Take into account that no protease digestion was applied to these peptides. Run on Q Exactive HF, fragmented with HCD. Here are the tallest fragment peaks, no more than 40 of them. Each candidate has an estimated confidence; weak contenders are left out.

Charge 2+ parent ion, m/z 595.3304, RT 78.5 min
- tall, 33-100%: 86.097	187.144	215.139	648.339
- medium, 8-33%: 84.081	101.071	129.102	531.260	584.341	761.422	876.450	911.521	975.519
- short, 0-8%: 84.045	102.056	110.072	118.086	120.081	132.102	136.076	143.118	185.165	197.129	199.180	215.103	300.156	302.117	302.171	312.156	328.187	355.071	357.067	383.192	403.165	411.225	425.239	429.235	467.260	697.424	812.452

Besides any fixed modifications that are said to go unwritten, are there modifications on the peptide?
Yes. Mods: oxidation on M8.

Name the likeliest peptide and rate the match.
TLVDLPGM(+15.99)TKV
Conf.: 99%

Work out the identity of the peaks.
84.081 -> imm(K-NH3); 86.097 -> imm(L/I); 118.086 -> y1+; 187.144 -> a2+; 197.129 -> b2-H2O+; 215.103 -> VD internal; 215.139 -> b2+; 302.117 -> PGM(+15.99) internal; 328.187 -> LVD internal; 383.192 -> DLPG internal; 403.165 -> PGM(+15.99)T internal; 411.225 -> b4-H2O+; 425.239 -> VDLP internal; 429.235 -> b4+; 531.260 -> PGM(+15.99)TK internal; 584.341 -> y6-CH4SO+; 648.339 -> y6+; 697.424 -> y7-CH4SO+; 761.422 -> y7+; 812.452 -> y8-CH4SO+; 876.450 -> y8+; 911.521 -> y9-CH4SO+; 975.519 -> y9+